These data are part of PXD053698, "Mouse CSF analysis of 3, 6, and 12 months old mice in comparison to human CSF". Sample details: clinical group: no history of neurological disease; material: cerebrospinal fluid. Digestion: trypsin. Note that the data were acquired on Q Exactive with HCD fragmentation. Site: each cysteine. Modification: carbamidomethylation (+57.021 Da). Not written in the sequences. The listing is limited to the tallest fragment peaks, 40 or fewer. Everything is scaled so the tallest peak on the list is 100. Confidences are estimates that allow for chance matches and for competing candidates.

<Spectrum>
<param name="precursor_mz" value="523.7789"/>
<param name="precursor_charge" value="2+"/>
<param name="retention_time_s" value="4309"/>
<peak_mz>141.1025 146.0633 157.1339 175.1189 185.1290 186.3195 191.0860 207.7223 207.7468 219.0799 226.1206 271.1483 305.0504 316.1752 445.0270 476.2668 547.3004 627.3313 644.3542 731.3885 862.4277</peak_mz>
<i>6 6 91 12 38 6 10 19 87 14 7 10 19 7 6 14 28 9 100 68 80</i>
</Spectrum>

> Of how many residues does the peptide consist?
Its length is 10 residues.

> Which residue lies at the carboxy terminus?
Arginine, written R.

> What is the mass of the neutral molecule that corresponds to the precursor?
1045.543 Da = 2 × (m/z − 1.00728).

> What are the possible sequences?
- ALMSPAGMLR, secure, 99%

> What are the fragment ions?
644.35 [y6]; 157.13 [a2]; 862.43 [y8]; 731.39 [y7]; 185.13 [b2]; 547.30 [y5]; 476.27 [y4]; 219.08 [MS internal]; 175.12 [y1]; 191.09 [MS-CO internal]; 627.33 [y6-NH3]; 226.12 [PAG internal]

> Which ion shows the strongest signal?
The peak at m/z 644.3542 comes from y6, that is, the last 6 residues (PAGMLR), charge 1+.

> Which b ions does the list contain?
b2.